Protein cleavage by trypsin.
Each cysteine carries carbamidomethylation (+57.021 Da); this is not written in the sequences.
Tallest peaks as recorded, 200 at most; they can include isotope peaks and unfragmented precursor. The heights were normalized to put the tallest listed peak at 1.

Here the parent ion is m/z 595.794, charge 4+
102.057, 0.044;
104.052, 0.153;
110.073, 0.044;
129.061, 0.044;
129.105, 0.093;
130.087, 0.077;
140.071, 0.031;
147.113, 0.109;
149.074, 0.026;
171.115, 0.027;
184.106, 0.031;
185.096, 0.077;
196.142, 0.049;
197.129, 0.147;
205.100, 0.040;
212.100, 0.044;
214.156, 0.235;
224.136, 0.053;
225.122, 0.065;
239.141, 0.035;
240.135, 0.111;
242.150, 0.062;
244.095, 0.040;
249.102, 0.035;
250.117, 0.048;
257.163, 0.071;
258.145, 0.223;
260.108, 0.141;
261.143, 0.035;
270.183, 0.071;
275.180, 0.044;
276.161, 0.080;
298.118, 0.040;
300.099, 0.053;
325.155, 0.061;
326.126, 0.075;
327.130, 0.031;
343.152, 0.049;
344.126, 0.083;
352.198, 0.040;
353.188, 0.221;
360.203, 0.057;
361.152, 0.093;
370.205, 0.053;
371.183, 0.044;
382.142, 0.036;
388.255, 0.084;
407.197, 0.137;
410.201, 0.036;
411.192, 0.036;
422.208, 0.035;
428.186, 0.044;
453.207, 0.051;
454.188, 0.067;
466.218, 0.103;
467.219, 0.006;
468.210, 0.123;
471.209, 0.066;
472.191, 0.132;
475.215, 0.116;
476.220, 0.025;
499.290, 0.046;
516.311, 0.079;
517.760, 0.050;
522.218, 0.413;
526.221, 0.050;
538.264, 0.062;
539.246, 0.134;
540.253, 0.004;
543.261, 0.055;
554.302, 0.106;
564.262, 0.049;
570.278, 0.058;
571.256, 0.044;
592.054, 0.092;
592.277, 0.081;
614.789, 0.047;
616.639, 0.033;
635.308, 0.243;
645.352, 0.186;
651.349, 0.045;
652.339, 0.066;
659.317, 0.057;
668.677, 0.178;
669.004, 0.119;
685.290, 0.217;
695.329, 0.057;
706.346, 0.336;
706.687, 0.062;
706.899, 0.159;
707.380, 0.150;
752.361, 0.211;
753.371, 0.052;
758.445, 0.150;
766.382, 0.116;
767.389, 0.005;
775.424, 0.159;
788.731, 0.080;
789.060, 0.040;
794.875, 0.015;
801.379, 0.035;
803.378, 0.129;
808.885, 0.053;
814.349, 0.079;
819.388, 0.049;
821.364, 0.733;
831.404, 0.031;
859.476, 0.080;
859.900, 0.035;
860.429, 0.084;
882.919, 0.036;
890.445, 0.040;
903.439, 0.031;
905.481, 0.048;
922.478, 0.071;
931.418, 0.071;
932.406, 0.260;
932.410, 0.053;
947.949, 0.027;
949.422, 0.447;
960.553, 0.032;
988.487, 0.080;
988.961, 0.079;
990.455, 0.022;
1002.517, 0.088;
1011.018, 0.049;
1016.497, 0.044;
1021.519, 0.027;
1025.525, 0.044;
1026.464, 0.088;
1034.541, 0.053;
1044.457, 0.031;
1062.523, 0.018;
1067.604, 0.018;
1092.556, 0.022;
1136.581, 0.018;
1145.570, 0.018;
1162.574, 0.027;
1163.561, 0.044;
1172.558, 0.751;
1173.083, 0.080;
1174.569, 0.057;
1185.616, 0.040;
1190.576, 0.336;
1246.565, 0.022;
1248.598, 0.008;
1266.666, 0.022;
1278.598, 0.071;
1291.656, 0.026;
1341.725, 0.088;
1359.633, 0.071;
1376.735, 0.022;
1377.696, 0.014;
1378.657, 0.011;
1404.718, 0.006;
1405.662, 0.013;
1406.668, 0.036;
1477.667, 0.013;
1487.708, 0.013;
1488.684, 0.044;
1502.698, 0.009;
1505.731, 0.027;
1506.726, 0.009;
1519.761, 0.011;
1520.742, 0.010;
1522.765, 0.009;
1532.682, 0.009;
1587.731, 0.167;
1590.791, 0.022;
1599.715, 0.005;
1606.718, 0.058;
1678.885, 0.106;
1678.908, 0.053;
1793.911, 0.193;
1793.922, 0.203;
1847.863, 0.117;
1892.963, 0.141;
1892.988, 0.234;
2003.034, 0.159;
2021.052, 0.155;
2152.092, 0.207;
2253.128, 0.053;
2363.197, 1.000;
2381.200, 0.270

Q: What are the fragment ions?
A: y1 +K 147.113, y2 +Q 275.180, y3 +L 388.255, y4 +Q 516.311, y5 +E 645.352, y6 +L 758.445, y7 +T 859.476, y8 +T 960.553, y10 +PQ 1185.616, y11 +R 1341.725, y12^2 +A 706.899, y13^2 +H 775.424, y14 +E 1678.885, y15 +D 1793.911, y16 +V 1892.988, y17 +Q 2021.052, y17^2 1011.018, y1-H2O 129.105, y1-NH3 130.087, y2-H2O 257.163, y2-NH3 258.145, y4-NH3 499.290, y17-H2O 2003.034, y17-NH3^2 1002.517, b15-NH3^2 859.900, b16-NH3 1847.863, a2 185.096, prec^2 1190.576, int QLQ 370.205, int TM[Oxidation]QV 476.220, imm. E 102.057, imm. M 104.052, imm. H 110.073

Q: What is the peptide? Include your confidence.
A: [Gln->pyro-Glu]-QTM[Oxidation]QVDEHARPQTTLEQLQK [high]

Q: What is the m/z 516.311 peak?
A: m/z 516.311: y4, the last 4 residues (QLQK), charge 1+.

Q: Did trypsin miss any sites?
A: None were missed.